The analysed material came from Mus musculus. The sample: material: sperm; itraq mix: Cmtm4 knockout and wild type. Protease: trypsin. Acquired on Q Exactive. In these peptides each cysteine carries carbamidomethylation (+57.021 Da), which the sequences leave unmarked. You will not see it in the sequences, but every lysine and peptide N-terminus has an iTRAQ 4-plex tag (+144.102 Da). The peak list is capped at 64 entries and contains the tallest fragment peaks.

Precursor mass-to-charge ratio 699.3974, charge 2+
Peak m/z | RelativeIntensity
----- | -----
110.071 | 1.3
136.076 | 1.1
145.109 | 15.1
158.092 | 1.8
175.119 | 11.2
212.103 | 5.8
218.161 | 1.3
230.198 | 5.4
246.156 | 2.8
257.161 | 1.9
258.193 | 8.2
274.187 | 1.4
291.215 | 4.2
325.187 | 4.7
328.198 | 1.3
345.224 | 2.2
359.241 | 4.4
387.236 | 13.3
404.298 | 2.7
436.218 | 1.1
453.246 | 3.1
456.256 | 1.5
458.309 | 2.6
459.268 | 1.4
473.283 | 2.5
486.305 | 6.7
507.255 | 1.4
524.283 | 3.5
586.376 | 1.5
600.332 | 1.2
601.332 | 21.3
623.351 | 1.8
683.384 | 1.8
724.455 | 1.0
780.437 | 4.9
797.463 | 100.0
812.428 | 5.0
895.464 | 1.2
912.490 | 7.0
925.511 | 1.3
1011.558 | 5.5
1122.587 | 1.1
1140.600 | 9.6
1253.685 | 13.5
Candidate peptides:
1) LEVDPNIQAVR (0.99)
Modified residues: only the fixed ones; Molecular formula: C58[13C]3H104N17[15N]O19; Precursor mass error: +0.5 ppm; Matched intensity: 88%; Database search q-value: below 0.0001; Protein: Keratin, type II cytoskeletal 8 (Krt8, P11679); Position in protein: 84-94; Species: Mus musculus; Measured neutral mass: 1396.780 Da
Marked peaks: y1 175.119, y2 274.187, y3 345.224, y4 473.283, y7 797.463, y8 912.490, y9 1011.558, y10 1140.600, b1 258.193, b2 387.236, b3 486.305, b4 601.332, b6 812.428, b7 925.511, y1-NH3 158.092, y2-NH3 257.161, y3-NH3 328.198, y4-NH3 456.256, y6-NH3 683.384, y7-NH3 780.437, y8-NH3 895.464, y10-H2O 1122.587, a1 230.198, a2 359.241, a3 458.309, int. PN 212.103, int. PNI 325.187, int. PNIQ 453.246, int. PNIQA 524.283, int. PNIQAV 623.351, whole tag 145.109